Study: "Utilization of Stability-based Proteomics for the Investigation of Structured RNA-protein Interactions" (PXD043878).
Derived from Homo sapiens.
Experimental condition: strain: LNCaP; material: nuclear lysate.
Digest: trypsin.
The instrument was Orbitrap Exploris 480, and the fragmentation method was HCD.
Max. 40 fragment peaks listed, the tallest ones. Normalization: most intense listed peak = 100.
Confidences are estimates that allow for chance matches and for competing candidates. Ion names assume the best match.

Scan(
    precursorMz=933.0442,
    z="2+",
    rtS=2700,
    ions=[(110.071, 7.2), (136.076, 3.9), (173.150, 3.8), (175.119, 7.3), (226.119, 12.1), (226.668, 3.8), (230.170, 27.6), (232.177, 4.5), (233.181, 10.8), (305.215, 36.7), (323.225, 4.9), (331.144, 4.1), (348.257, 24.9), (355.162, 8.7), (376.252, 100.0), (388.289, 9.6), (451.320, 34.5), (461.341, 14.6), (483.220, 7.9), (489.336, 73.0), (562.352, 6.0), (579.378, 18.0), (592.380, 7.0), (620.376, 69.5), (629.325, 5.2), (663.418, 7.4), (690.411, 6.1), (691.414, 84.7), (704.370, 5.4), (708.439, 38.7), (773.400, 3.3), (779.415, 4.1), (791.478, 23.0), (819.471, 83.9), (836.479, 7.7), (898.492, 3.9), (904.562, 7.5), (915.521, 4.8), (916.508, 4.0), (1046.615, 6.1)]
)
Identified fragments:
mz,ion
226.119,internal PQ
305.215,whole tag
331.144,internal MAQ
348.257,a1
355.162,internal PQE
376.252,b1
451.320,y1
461.341,a2
483.220,internal PQEQ
489.336,b2
562.352,y2-NH3
579.378,y2
592.380,a3
620.376,b3
663.418,a4
690.411,y3-H2O
691.414,b4
791.478,a5
819.471,b5
836.479,y4
915.521,b6-NH3
916.508,y5-NH3
1046.615,y6
Candidate: [+304.2071]-AIMAQLPQEQK[+304.2071]
Certainty: 99%
Mods: a TMTpro tag on the N-terminus and a TMTpro tag on K11; Calculated mass: 1864.0737 Da; Share of listed intensity explained: 81%; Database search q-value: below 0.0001; Source protein: Catenin alpha-1 (CTNNA1, P35221); Location: 671-681; Organism: Homo sapiens; Measured neutral mass: 1864.074 Da